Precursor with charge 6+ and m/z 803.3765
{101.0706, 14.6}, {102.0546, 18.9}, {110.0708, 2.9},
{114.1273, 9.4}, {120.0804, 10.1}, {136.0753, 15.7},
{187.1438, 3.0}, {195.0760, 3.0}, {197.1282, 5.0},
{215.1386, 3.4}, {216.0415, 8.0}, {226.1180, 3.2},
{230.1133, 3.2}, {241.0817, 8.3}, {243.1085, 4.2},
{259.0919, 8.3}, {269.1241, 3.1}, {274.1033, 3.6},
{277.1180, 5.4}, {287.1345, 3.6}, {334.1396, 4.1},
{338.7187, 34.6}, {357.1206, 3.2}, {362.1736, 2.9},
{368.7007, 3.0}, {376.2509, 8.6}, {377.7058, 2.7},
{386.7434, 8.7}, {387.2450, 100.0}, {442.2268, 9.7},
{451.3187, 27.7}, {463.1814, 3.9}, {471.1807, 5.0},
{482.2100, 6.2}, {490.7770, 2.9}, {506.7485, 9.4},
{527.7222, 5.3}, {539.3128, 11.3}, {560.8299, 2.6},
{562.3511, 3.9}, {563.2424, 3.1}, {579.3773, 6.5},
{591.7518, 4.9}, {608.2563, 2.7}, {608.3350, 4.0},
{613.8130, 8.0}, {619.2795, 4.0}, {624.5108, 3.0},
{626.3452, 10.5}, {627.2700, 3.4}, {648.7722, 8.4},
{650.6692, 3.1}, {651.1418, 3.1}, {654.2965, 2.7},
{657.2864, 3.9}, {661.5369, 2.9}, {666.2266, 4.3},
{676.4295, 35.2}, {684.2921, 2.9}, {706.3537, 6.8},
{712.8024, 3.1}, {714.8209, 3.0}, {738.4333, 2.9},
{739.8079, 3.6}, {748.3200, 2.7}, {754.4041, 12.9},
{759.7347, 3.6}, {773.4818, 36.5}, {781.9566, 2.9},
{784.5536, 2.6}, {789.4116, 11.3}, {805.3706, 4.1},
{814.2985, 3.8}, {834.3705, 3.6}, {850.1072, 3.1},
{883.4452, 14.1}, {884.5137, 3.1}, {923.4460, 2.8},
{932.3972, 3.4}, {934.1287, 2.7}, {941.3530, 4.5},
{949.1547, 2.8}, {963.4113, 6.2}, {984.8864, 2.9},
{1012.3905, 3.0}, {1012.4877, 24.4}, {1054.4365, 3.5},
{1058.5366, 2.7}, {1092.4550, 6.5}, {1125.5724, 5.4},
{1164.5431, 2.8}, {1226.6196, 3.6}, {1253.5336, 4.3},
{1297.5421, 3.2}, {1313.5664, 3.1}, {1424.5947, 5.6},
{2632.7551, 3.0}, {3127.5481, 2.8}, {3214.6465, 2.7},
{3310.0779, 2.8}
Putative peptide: [TMTpro]-AYSQEEITQGFEETGDTLY[Phospho]APY[Phospho]STHFQLQNQPPQK[TMTpro] selected as M+1 60%; or something unlisted 40%
Measured neutral mass: 4814.215 Da (M+1 peak)
Identified fragments: Imm-Q = 101.0706 | Imm-E = 102.0546 | Imm-H = 110.0708 | Imm-F = 120.0804 | Imm-Y = 136.0753 | int(IT-CO) = 187.1438 | int(IT-H2O) = 197.1282 | int(IT) = 215.1386 | Imm-Y(ph) = 216.0415 | int(QP) = 226.1180 | int(TQ) = 230.1133 | int(EE-H2O) = 241.0817 | int(QN) = 243.1085 | int(EE) = 259.0919 | int(TQG-H2O) = 269.1241 | int(TGD) = 274.1033 | int(FE) = 277.1180 | int(TQG) = 287.1345 | int(GFE) = 334.1396 | y3++ = 338.7187 | int(LY[Phospho]) = 357.1206 | b1+ = 376.2509 | y4++ = 387.2450 | y1+ = 451.3187 | int(GFEE) = 463.1814 | b2+ = 539.3128 | y2-NH3+ = 562.3511 | y2+ = 579.3773 | b3-H2O+ = 608.3350 | b3+ = 626.3452 | int(PY[Phospho]STH) = 666.2266 | y3+ = 676.4295 | b4+ = 754.4041 | y4+ = 773.4818 | b5+ = 883.4452 | y5-NH3+ = 884.5137 | b6+ = 1012.4877 | b7+ = 1125.5724 | b8+ = 1226.6196

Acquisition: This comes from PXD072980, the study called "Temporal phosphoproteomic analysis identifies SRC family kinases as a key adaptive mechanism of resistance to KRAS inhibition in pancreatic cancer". In terms of species, the sample is from Homo sapiens. The sample: strain: Panc 04.03; material: pancreatic cancer cells. The protease used was trypsin. Acquisition: HCD on Orbitrap Exploris 480.